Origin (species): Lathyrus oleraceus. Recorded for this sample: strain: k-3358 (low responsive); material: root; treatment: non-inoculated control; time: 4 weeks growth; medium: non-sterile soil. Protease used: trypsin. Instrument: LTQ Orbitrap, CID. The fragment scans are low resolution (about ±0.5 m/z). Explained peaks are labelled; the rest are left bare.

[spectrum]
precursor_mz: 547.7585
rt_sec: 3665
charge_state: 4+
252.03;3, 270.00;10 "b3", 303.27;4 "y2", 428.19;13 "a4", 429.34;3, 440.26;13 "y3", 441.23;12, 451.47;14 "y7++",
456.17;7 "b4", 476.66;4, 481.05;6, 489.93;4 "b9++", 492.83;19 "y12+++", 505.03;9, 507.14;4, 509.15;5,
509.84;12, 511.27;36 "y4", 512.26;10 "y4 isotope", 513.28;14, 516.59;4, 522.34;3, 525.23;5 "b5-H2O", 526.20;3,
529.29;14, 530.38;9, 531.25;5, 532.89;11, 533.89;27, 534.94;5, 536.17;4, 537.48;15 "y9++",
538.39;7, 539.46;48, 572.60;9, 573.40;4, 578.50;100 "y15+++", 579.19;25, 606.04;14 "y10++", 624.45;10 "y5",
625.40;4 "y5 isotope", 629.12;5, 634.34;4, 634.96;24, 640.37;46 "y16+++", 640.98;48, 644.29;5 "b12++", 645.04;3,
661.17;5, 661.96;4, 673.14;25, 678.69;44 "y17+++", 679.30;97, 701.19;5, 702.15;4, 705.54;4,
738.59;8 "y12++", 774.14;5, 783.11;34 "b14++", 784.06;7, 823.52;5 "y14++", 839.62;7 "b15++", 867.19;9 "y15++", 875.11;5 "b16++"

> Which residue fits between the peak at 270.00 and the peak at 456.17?
Measured gap 186.17 versus residue mass 186.08: a match to tryptophan (W).

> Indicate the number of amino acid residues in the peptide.
Length: 19 residues.

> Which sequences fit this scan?
1. GPDWSGLHQHGDNYLAHQR | near certain

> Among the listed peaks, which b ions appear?
b3, b4, b9, b12, b14, b15 and b16.

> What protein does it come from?
Asparagine synthetase, nodule [glutamine-hydrolyzing] (AS1, P19251, Pisum sativum), residues 32 to 50; the same sequence is also encoded elsewhere (other genes: 1).

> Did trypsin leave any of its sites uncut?
No.